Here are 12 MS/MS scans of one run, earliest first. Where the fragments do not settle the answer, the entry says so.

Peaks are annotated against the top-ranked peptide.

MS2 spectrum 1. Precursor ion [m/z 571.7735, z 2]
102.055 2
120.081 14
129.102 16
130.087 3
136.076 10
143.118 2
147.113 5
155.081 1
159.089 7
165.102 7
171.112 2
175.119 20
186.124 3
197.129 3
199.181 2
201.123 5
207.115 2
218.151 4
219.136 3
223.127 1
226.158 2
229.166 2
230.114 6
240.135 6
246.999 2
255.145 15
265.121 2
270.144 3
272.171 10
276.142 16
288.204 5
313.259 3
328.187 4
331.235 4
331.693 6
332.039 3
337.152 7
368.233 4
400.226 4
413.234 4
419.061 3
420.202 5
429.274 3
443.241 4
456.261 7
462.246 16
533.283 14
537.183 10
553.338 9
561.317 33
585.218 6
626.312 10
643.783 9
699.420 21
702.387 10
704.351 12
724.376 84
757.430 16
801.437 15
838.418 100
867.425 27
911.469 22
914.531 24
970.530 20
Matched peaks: imm(E) (102.055); imm(F) (120.081); y1-H2O+ (129.102); y1-NH3+ (130.087); imm(Y) (136.076); y1+ (147.113); y2-NH3+ (201.123); y2+ (218.151); y3+ (331.235); y6+ (704.351); y7+ (867.425)
Peptide call: FQYEEDIAK
Conf.: 0.85
Elemental formula: C52H75N11O18
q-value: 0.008
Residues the ladder does not order: F1-Q2, E4-D6

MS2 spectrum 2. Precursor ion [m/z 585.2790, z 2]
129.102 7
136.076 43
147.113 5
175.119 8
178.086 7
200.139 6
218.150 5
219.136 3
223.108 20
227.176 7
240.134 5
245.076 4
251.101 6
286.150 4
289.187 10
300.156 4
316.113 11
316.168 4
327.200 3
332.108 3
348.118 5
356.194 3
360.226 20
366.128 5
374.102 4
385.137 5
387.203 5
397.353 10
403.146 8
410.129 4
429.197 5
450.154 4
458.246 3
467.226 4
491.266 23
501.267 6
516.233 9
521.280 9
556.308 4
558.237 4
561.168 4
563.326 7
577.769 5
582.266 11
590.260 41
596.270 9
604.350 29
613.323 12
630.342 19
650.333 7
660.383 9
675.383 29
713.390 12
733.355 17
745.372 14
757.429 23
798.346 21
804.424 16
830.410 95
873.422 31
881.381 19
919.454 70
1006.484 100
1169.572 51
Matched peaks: nothing assigned
Peptide call: no reliable match

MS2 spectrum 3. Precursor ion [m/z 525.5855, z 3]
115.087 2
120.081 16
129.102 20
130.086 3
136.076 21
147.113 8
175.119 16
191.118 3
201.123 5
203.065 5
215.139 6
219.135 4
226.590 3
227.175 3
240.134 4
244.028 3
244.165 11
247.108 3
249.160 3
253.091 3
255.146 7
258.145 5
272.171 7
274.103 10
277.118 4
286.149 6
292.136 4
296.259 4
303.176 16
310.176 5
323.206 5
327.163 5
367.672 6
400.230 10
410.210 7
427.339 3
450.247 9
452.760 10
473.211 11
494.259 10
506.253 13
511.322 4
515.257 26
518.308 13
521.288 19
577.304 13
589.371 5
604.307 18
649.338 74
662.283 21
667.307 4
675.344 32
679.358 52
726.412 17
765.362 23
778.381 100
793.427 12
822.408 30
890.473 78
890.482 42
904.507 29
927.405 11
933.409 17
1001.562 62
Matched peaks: y1-H2O+ (129.102); y1-NH3+ (130.086); imm(Y) (136.076); y1+ (147.113); y2+ (244.165); y4+ (494.259)
Peptide call: KGYDILEDM[Oxidation]YSPK
Conf.: 0.70

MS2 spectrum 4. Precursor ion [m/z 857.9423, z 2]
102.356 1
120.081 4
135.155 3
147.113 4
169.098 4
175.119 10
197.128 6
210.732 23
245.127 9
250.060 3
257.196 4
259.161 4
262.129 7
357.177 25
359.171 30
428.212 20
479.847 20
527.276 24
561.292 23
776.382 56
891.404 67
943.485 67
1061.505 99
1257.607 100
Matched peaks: imm(F) (120.081); y1+ (147.113); b2+ (197.128); int. PF (245.127); y7+ (561.292); y10+ (776.382); y11+ (891.404); y13+ (1061.505); y15+ (1257.607)
Peptide call: VPFNPVVADGSAAGATGGK
Conf.: 0.90
Elemental formula: C75H119N21O25
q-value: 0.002
Residues the ladder does not order: V1-P2, F3-N4, P5-V6, V7-A8, G10-A12, A13-G18

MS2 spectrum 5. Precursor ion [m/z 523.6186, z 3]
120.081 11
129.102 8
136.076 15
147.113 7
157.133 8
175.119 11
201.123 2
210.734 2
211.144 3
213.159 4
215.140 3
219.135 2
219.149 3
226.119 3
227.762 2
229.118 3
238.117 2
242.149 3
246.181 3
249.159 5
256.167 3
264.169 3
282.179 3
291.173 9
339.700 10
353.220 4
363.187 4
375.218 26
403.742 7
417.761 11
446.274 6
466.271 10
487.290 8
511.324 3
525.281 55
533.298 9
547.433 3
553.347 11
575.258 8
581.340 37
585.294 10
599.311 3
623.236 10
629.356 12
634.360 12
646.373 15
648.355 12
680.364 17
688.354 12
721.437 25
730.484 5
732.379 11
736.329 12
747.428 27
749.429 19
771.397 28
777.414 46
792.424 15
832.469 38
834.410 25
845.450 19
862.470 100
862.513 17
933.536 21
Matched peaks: imm(F) (120.081); imm(Y) (136.076); y1+ (175.119); y5+ (533.298); b7+ (629.356); y6+ (680.364); y7+ (777.414); b8+ (792.424)
Peptide call: KTGGVSVYPFTSAVR
Conf.: 0.65

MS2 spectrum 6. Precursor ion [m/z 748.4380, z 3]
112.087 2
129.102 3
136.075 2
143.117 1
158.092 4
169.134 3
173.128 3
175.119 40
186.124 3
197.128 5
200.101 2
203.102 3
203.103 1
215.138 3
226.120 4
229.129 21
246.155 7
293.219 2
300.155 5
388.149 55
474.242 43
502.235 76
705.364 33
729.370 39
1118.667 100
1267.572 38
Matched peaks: nothing assigned
Peptide call: no confident match

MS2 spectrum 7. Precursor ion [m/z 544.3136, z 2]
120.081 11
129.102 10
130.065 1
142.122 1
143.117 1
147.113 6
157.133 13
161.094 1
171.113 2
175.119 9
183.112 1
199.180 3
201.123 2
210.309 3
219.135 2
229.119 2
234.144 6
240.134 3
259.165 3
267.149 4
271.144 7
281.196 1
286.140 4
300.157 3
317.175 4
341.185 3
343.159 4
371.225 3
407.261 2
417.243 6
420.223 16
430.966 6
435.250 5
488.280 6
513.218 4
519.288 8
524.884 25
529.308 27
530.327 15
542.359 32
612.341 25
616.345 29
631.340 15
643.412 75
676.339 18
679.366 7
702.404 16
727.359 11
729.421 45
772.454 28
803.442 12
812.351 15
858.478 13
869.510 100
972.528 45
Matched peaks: nothing assigned
Peptide call: no reliable match

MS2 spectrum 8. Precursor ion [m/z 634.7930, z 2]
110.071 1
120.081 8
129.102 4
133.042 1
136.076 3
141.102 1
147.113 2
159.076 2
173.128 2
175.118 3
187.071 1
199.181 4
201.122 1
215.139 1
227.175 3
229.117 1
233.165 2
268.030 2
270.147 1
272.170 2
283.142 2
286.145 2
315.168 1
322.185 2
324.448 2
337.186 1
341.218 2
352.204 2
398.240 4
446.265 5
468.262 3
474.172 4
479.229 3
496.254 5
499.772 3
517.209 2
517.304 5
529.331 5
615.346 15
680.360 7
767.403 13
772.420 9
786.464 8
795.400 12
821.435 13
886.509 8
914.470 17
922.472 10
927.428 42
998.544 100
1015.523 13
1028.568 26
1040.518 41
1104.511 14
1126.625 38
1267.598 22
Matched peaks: imm(F) (120.081); y1-H2O+ (129.102); imm(C(cam)) (133.042); y1+ (147.113); a2+ (159.076); b2+ (187.071); y4+ (446.265); y7+ (821.435); y8+ (922.472)
Peptide call: DAC[Carbamidomethyl]TFDLGLEK
Conf.: 0.55

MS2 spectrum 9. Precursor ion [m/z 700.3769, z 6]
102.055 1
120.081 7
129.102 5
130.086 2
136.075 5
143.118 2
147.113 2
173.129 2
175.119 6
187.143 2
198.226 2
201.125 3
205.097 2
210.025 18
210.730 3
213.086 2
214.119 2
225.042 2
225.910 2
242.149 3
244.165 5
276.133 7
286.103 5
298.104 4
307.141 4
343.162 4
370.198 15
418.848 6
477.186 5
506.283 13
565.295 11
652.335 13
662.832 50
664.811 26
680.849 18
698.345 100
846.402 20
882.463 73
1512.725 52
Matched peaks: nothing assigned
Peptide call: not identified

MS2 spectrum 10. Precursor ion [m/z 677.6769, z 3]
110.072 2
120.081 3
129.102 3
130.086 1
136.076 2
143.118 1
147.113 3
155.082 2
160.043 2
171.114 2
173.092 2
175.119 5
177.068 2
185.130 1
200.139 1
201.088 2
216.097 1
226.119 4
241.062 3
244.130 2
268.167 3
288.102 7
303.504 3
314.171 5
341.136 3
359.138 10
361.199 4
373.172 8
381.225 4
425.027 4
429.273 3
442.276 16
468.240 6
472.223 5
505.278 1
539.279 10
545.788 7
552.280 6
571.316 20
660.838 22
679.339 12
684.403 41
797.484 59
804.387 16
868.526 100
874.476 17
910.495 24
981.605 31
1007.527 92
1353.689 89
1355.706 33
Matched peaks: nothing assigned
Peptide call: no peptide assigned

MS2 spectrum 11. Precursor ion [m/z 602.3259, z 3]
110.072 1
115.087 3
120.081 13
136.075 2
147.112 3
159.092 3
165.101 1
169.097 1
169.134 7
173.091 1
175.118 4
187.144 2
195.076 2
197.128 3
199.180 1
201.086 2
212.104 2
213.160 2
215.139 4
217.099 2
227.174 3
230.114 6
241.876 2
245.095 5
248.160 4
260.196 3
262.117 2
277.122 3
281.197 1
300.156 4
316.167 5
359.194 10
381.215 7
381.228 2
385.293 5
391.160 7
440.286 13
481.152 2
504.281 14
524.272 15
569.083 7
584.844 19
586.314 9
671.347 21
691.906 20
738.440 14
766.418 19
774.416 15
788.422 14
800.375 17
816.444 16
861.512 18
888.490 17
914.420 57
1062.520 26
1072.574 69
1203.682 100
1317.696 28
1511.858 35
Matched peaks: imm(F) (120.081); y1+ (147.112); b2-H2O+ (212.104); b2+ (230.114); y2+ (260.196); y4-CH4SO+ (440.286); y4+ (504.281); y13++ (788.422); b7+ (888.490); y13-CH4SO+ (1511.858)
Peptide call: TQELIRFDQVAPM[Oxidation]LK
Conf.: 0.45

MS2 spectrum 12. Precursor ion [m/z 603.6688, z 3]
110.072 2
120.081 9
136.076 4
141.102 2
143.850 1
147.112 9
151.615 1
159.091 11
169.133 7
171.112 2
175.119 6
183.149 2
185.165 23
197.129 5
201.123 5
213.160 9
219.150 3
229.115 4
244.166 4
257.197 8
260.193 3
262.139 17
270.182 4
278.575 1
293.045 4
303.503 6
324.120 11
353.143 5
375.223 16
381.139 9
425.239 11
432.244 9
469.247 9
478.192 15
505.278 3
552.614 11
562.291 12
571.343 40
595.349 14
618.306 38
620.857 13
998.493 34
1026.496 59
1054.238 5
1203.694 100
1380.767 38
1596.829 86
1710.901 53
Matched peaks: y1+ (147.112); imm(W) (159.091); a2+ (185.165); b2+ (213.160); y2+ (262.139); y3+ (375.223); int. PVID (425.239); y5+ (571.343); y12+ (1380.767); y14+ (1596.829)
Peptide call: VLTDLGREPAWPVIDK
Conf.: 0.80

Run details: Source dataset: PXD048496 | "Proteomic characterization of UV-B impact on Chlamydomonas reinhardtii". Sampled organism(s): Chlamydomonas reinhardtii. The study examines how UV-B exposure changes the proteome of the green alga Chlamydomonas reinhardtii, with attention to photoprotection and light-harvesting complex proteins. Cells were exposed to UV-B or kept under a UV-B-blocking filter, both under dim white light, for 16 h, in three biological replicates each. The sample: material: cells, membrane-enriched pellet; treatment: UV-B; time: 16 h; medium: High Salt Medium. Peptides were generated by digestion with trypsin. Spectra were acquired on Q Exactive HF.